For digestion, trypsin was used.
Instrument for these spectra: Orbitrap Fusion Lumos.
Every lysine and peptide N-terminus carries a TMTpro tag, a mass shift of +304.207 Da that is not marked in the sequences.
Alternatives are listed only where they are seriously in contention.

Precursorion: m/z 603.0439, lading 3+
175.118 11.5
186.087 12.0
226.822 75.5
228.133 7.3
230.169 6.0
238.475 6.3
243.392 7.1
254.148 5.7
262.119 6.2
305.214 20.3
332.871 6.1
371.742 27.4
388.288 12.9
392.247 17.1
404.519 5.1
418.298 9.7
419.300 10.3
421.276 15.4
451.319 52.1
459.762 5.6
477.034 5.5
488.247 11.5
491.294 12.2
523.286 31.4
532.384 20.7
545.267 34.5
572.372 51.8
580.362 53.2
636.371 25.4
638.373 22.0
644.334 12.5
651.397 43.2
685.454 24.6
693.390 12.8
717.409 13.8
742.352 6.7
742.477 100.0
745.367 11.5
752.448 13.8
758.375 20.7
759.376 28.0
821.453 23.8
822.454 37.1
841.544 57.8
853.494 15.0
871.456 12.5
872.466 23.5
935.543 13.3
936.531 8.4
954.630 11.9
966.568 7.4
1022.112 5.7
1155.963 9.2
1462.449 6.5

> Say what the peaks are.
451.319 (y1); 580.362 (y2); 651.397 (y3); 752.448 (y4); 853.494 (y5); 966.568 (y6); 572.372 (b3); 685.454 (b4); 742.477 (b5); 841.544 (b6); 954.630 (b7); 638.373 (y10-NH3++); 228.133 (int GIG); 305.214 (tag ion)

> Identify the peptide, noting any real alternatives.
PLGIGVLTTAEK (firm, 99%)

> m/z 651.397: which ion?
m/z 651.397, ion y3, the last 3 residues (AEK), charge 1+.

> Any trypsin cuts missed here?
No missed sites.

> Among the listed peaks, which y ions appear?
y1, y2, y3, y4, y5 and y6.

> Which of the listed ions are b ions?
b3, b4, b5, b6 and b7.